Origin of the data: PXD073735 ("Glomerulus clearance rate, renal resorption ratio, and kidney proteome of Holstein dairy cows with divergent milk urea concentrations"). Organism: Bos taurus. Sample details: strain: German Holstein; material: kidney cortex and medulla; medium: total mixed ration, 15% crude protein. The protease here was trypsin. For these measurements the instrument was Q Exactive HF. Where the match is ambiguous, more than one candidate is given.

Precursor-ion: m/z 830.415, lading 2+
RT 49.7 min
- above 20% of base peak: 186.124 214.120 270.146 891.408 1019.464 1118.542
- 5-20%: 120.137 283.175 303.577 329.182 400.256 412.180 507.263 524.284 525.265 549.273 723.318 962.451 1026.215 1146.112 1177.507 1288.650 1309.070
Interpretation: NVGTGLVGAPAC(pam)GDVMK
Estimated confidence: almost certain, 99%
Not ruled out: none in contention
Share of listed intensity explained: 74%
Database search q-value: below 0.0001
Residues the ladder does not order: N1-V2, G3-T4, G5-L6, P10-A11, G13-K17
Fragment annotation: y10 = 1019.464; y8 = 891.408; y11 = 1118.542; a2 = 186.124; b2 = 214.120; b6-H2O = 524.284; y6 = 723.318; int(GTGL) = 329.182; b6-NH3 = 525.265; b5-NH3 = 412.180; y13 = 1288.650; y9 = 962.451; y5 = 549.273